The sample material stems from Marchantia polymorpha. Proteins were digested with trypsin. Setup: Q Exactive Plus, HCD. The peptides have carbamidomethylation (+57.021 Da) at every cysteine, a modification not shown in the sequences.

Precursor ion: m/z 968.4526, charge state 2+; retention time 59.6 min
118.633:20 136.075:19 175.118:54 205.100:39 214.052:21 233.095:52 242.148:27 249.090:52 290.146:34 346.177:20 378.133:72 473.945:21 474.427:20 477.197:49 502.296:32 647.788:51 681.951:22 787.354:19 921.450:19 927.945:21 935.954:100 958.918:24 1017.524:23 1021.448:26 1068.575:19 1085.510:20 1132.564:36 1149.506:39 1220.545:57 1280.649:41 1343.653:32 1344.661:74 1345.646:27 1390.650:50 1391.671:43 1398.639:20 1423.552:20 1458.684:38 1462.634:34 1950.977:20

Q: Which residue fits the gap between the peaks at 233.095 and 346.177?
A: Peak-to-peak difference 113.082; matches leucine or isoleucine (L/I), residue mass 113.084.

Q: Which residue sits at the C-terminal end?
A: Arginine, symbol R.

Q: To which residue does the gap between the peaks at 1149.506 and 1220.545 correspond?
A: The interval measures 71.039 and matches alanine (A), residue mass 71.037.

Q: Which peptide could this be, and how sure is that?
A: TMLQNQAQEM(ox)QDLVDR
Posterior probability: 0.99

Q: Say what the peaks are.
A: y10 1220.545; y1 175.118; b2 233.095; a2 205.100; y9 1149.506; y2 290.146; y12 1462.634; y4 502.296; y8 1021.448; b3 346.177; y9-64 1085.510; y13-17^2 787.354

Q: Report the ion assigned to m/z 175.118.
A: You are looking at y1 at m/z 175.118, which corresponds to the last residue (R), charge 1+.

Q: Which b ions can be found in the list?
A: b2 and b3.

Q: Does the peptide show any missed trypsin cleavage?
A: No.

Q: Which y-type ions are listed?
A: y1, y2, y4, y8, y9, y10 and y12.